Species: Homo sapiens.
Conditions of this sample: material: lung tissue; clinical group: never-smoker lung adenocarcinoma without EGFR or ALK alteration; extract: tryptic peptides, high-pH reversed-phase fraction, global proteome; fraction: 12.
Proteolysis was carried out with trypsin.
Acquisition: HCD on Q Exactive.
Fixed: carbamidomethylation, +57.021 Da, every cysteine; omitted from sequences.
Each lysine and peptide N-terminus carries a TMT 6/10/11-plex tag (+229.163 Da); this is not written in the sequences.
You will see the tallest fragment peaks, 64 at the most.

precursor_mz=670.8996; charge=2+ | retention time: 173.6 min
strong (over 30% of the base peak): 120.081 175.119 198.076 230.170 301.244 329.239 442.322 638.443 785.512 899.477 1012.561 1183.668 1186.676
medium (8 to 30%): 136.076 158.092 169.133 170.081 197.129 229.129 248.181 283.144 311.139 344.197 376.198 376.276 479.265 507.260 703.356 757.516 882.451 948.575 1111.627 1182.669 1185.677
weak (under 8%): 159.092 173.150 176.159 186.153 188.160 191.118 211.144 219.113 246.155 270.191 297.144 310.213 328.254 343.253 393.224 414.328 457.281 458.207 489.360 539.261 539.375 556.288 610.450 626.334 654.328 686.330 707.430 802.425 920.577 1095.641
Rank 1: VLPVFYFAR, probability 0.99
Molecular formula: C65[13C]4H102N13[15N]O13; Calculated monoisotopic mass: 1339.7855 Da; Error: -0.7 ppm; Share of listed intensity explained: 73%; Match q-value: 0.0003; Organism: Homo sapiens; Precursor neutral mass: 1339.785 Da; Order not fixed by the main ion series: none
Peak assignments:
imm(F): 120.081
imm(Y): 136.076
y1-NH3: 158.092
PV-CO internal: 169.133
y1: 175.119
FA-CO internal: 191.118
PV internal: 197.129
LP internal: 211.144
FA internal: 219.113
y2-NH3: 229.129
cleaved tag: 230.170
y2: 246.155
FY-CO internal: 283.144
a1: 301.244
LPV internal: 310.213
FY internal: 311.139
b1: 329.239
PVF internal: 344.197
y3-NH3: 376.198
y3: 393.224
a2: 414.328
b2: 442.322
LPVF internal: 457.281
FYF internal: 458.207
PVFY internal: 507.260
y4-NH3: 539.261
b3: 539.375
y4: 556.288
a4: 610.450
b4: 638.443
PVFYF internal: 654.328
y5-NH3: 686.330
y5: 703.356
a5: 757.516
b5: 785.512
y6: 802.425
y7-NH3: 882.451
y7: 899.477
a6: 920.577
b6: 948.575
y8: 1012.561
b7: 1095.641